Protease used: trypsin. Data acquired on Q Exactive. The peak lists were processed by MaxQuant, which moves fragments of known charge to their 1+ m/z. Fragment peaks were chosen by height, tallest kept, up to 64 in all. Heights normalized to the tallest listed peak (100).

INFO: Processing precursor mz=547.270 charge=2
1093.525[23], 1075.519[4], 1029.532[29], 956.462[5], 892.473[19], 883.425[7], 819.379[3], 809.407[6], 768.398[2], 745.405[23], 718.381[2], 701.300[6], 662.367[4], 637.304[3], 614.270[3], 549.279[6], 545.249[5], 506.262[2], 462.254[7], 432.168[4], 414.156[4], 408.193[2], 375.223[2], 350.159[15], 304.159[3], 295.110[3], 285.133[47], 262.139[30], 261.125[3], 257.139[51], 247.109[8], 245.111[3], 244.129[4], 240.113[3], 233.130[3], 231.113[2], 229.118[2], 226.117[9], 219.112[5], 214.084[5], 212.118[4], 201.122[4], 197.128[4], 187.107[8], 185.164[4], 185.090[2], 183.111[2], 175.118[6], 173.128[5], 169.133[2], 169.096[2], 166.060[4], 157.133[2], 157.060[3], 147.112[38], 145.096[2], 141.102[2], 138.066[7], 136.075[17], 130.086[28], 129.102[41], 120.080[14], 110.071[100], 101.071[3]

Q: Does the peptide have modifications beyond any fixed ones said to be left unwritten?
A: Yes, report oxidation on M3.

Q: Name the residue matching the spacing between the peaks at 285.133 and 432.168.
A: A gap of 147.035 fits methionine (M) with oxidation, residue mass 147.035.

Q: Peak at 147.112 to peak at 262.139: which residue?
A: With a residue mass of 115.027, aspartate (D) matches the gap of 115.027.

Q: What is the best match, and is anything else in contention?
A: HFM[Oxidation]LSSLDK
Chance of being right: 99%

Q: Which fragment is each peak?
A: immonium H at 110.071; immonium F at 120.080; y1-H2O at 129.102; y1-NH3 at 130.086; y1 at 147.112; internal-LS-CO at 173.128; internal-LS-H2O at 183.111; internal-LS at 201.122; internal-LD at 229.118; internal-M[Oxidation]L-CO at 233.130; y2-H2O at 244.129; y2-NH3 at 245.111; a2 at 257.139; internal-M[Oxidation]L at 261.125; y2 at 262.139; b2 at 285.133; internal-FM[Oxidation] at 295.110; y3 at 375.223; internal-FM[Oxidation]L at 408.193; b3-H2O at 414.156; b3 at 432.168; y4 at 462.254; b4 at 545.249; y5 at 549.279; b5-H2O at 614.270; y6 at 662.367; b6-H2O at 701.300; y7-CH4SO at 745.405; b7-CH4SO at 768.398; y7 at 809.407; b8-CH4SO at 883.425; y8-CH4SO at 892.473; y8 at 956.462; p at 1093.525

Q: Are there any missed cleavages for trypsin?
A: None were missed.